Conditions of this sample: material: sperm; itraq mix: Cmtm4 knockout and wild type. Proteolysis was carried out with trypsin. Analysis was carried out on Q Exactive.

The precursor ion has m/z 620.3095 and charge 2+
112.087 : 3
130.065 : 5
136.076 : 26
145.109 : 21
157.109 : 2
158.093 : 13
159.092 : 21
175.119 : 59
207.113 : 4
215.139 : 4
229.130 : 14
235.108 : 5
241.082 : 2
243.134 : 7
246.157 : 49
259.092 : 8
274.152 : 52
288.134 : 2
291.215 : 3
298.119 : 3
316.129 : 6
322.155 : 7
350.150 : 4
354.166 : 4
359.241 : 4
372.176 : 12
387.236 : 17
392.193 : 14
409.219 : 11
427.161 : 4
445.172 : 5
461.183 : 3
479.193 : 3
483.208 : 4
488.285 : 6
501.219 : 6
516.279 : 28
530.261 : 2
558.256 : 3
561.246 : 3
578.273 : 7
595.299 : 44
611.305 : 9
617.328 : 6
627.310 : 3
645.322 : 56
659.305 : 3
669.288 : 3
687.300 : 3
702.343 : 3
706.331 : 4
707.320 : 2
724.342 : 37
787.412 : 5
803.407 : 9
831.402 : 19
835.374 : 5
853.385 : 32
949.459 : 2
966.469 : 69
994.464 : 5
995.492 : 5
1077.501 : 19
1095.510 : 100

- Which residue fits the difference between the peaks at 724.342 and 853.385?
  A gap of 129.043 fits glutamate (E), residue mass 129.043.

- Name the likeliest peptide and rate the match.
  [iTRAQ4plex]-ELEEWYAR
Posterior probability: 99%
Close rivals: nothing close

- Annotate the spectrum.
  {"y7": 966.469, "y1": 175.119, "b4": 645.322, "b1": 274.152, "y2": 246.157, "y4": 595.299, "y5": 724.342, "y6": 853.385, "b3": 516.279, "Y immonium": 136.076, "tag ion": 145.109, "W immonium": 159.092, "b5": 831.402, "b2": 387.236, "y3-17": 392.193, "y2-17": 229.130, "y1-17": 158.093, "int. LEE": 372.176, "y3": 409.219, "a5": 803.407, "prec-18^2": 611.305, "int. EE": 259.092, "int. LE": 243.134, "int. WY-28": 322.155, "y4-17": 578.273, "a3": 488.285, "a4": 617.328, "int. EW": 316.129, "int. YA": 235.108, "y6-18": 835.374, "b6": 994.464, "int. EEW": 445.172, "int. LEE-18": 354.166, "int. WY": 350.150, "int. EEW-18": 427.161, "int. LE-28": 215.139, "a2": 359.241, "y5-18": 706.331, "int. YA-28": 207.113, "int. LEEW": 558.256, "R-17 immonium": 112.087, "int. EW-18": 298.119, "b4-18": 627.310, "int. EWY-18": 461.183, "int. EWY": 479.193, "y1-18": 157.109, "y5-17": 707.320, "int. EW-28": 288.134, "int. EE-18": 241.082}

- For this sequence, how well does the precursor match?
  The m/z calculates to 620.3099, so the error is -0.7 ppm.

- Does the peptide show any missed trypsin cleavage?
  Missed cleavages: none.